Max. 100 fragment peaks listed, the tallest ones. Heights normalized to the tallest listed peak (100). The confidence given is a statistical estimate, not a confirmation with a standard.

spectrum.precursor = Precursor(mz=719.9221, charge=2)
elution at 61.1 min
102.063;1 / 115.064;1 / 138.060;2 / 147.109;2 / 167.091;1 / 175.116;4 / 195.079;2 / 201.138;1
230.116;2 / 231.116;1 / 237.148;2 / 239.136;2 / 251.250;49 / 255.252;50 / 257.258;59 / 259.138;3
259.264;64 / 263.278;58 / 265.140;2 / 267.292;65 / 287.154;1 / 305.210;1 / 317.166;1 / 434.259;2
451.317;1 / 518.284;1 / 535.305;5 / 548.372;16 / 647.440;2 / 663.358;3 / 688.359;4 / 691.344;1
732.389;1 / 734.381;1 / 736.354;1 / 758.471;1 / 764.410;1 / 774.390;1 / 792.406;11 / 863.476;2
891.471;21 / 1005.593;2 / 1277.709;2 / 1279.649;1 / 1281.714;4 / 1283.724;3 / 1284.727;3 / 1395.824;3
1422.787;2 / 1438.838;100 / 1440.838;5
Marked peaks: parent = 1438.838 | b5 = 891.471 | y2 = 548.372 | b4 = 792.406 | b2 = 535.305 | b3 = 663.358 | b1 = 434.259 | y3 = 647.440 | a5 = 863.476 | y6 = 1005.593 | b4-18 = 774.390 | y4-18 = 758.471 | y1 = 451.317 | a4 = 764.410
Interpretation: (+304.21)-ETQEVPK(+304.21)
How sure: 90%
Monoisotopic mass: 1437.8324 Da | Mass error: -1.9 ppm | Intensity explained: 29% | Cleavages seen: 6 of 6 | Order taken from the database: none

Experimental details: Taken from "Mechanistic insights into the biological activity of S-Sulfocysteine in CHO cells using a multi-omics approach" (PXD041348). The sample is from Cricetulus griseus. Recorded for this sample: run type: fraction series; strain: CHO-K1 GS; material: cells; extract: tryptic peptides, high pH reversed-phase fraction; fraction: fraction 1. The protease used was trypsin. The data come from timsTOF Pro.